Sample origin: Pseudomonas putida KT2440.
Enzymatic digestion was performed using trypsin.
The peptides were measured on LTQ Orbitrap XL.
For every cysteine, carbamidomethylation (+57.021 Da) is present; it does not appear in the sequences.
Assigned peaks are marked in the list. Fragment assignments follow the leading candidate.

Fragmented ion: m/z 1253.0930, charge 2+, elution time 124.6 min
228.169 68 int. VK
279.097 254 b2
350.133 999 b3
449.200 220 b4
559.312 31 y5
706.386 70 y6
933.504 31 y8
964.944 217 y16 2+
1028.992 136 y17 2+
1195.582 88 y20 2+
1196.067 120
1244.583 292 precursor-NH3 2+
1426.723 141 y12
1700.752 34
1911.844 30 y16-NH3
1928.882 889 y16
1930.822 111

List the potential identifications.
DYAVKPMNCPCHVQVFNQGLK - 0.99

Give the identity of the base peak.
The ion at m/z 350.133 is b3, corresponding to the first 3 residues (DYA), charge 1+.

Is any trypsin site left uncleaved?
None present.

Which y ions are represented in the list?
y5, y6, y8, y12, y16, y17 and y20.